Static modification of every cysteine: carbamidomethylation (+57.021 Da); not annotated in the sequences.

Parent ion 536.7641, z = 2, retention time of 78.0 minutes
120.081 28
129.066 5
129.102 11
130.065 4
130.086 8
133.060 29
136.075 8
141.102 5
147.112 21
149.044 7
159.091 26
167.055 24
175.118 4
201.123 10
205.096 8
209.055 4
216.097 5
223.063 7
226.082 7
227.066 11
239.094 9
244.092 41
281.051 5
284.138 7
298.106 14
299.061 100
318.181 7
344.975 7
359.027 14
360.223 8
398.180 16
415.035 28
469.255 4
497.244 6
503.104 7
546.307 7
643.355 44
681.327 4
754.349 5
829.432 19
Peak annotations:
| m/z | ion |
|---|---|
| 147.11 | y1 |
| 360.22 | y3 |
| 546.31 | y4 |
| 643.36 | y5 |
| 829.43 | y6 |
| 244.09 | b2 |
| 129.10 | y1-18 |
| 130.09 | y1-17 |
| 226.08 | b2-18 |
| 227.07 | b2-17 |
| 216.10 | a2 |
| 398.18 | int(PWN) |
| 159.09 | Imm-W |
Interpretation: DQWPWNVK
Certainty: secure
Backbone bonds with an ion: 5 of 7
Residues the ladder does not order: D1-Q2, N6-V7

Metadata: Sample species: Marchantia polymorpha. Sample conditions: run type: fraction series; material: thallus with rhizoids; pooled conditions: Tak-1, Tak-2, Mpfer-1, Mpmri-1; extract: strong cation exchange fractionation; fraction: SCX fraction 5. The proteins were cleaved with trypsin. For these measurements the instrument was Q Exactive Plus and fragmentation was done by HCD.